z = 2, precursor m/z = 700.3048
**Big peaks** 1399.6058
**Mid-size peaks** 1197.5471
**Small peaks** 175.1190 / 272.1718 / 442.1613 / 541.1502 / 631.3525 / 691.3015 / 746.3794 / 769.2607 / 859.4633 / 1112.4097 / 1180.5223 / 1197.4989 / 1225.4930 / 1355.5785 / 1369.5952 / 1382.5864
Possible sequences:
1. SDNSDLDNTQIR, carrying a sodium ion in place of a proton (+21.982 Da) at an undetermined site (confidence 40%)
Peak identities:
- 175.1190: y1
- 631.3525: y5
- 746.3794: y6
- 859.4633: y7
- 541.1502: b5
- 769.2607: b7
- 1112.4097: b10
- 1225.4930: b11
- 1197.4989: a11
- 691.3015: prec-H2O++
- 1399.6058: prec

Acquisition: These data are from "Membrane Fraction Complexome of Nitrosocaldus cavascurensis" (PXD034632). organism=Candidatus Nitrosocaldus cavascurensis. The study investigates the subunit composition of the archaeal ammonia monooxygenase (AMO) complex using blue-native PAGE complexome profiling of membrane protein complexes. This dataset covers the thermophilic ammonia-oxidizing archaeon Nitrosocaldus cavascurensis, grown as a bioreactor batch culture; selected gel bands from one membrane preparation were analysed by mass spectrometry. Recorded for this sample: material: cell membrane fraction; medium: freshwater medium with 1 mM ammonium chloride and 1 mM pyruvate; setting: bioreactor batch culture at 68 °C, pH 7.0; extract: n-dodecyl-beta-D-maltoside solubilized membrane proteins, blue-native PAGE gel bands. enzyme=trypsin. The instrument used was Q Exactive HF. Fragment m/z values are singly charged equivalents where a charge could be assigned, and as recorded otherwise.